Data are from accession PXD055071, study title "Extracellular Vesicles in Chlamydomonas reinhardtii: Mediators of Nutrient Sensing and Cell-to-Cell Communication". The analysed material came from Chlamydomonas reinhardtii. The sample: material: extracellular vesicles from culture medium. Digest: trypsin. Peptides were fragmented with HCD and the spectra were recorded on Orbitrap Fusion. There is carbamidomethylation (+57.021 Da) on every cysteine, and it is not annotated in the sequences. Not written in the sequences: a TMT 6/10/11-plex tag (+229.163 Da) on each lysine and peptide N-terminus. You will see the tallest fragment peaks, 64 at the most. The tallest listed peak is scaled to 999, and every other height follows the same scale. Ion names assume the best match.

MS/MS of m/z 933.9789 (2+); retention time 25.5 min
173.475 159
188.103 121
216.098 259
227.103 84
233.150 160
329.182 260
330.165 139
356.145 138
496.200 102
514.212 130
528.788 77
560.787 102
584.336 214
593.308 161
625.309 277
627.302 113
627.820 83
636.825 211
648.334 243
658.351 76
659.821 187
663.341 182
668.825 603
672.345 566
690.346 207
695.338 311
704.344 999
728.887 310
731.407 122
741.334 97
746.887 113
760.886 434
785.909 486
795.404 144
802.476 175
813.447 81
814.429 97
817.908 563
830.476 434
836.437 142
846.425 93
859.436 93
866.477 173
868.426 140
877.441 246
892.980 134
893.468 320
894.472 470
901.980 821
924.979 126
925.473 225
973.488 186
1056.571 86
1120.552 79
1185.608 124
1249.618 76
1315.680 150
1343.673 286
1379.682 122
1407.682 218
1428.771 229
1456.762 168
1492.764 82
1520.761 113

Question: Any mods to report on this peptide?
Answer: Yep: oxidation on M2.

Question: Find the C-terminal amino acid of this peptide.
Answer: Residue: leucine or isoleucine (L/I).

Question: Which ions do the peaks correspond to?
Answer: 188.103 = internal NT-CO, 216.098 = internal NT, 227.103 = internal PE, 233.150 = y2, 329.182 = y3-H2O, 330.165 = y3-NH3, 356.145 = internal PEE, 514.212 = internal PEESA, 560.787 = b7(2+), 584.336 = b3-CH4SO, 625.309 = b8(2+), 627.302 = internal PEESAI, 648.334 = b3, 659.821 = b9-H2O(2+), 668.825 = b9(2+), 695.338 = b10-H2O(2+), 704.344 = b10(2+), 731.407 = b4-CH4SO, 760.886 = b11(2+), 795.404 = b4, 817.908 = b12(2+), 830.476 = b5-CH4SO, 866.477 = a5, 868.426 = b13(2+), 877.441 = b5-NH3, 894.472 = b5, 901.980 = parent-CH4SO(2+), 924.979 = parent-H2O(2+), 925.473 = parent-NH3(2+), 973.488 = y9, 1056.571 = b7-CH4SO, 1185.608 = b8-CH4SO, 1249.618 = b8, 1343.673 = b10-CH4SO, 1379.682 = a10, 1407.682 = b10, 1456.762 = b11-CH4SO, 1492.764 = a11, 1520.761 = b11

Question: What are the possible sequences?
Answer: RM(+15.99)DFVPEESAINTL (0.99)

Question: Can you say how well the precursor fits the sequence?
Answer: Theory gives m/z 933.9771; the error is then +2.0 ppm.

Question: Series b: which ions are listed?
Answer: b3, b4, b5, b7, b8, b9, b10, b11, b12 and b13.